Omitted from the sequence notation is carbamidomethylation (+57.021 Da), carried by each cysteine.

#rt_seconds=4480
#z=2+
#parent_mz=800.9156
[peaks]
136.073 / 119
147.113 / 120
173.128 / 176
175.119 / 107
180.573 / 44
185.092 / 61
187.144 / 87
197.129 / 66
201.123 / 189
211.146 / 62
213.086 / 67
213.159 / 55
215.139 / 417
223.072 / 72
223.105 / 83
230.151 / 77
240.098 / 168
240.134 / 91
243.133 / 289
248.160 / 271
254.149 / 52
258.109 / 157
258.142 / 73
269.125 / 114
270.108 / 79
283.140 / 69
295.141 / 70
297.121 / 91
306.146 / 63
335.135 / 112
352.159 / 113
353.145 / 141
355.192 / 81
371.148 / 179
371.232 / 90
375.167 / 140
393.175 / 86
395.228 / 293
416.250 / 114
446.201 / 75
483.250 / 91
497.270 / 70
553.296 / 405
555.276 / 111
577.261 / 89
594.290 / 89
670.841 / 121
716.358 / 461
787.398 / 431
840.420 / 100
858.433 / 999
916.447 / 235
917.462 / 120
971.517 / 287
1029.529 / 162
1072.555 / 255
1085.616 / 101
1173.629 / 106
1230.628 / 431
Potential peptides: {"IEQGTTIAAYSAFTK": "99%"}
Mods: none; Formula: C72H113N17O24; Monoisotopic mass: 1599.8144 Da; Precursor mass error: +1.4 ppm; Explained intensity: 59%; Bond coverage: 11 of 14; Source protein: Phosphodiesterase (g.31097, A0A1B6GPX3); Residues: 173-187; Precursor neutral mass: 1599.817 Da
Peaks accounted for: 136.073 -> Imm-Y, 147.113 -> y1, 215.139 -> a2, 230.151 -> y2-18, 240.098 -> int(EQ-18), 243.133 -> b2, 248.160 -> y2, 258.109 -> int(EQ), 306.146 -> int(AAY), 393.175 -> int(AAYS), 395.228 -> y3, 553.296 -> y5, 670.841 -> y13-18^2+, 716.358 -> y6, 787.398 -> y7, 840.420 -> y8-18, 858.433 -> y8, 971.517 -> y9, 1072.555 -> y10, 1230.628 -> y12

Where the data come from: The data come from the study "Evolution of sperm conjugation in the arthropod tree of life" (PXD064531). Experimental condition: organism: Cuerna striata; material: spermatostyles (pooled from several males); extract: SDS-PAGE gel slice, in-gel tryptic digest; fraction: gel slice 3. Proteins were subjected to digestion with trypsin. Source instrument: Orbitrap Fusion Lumos.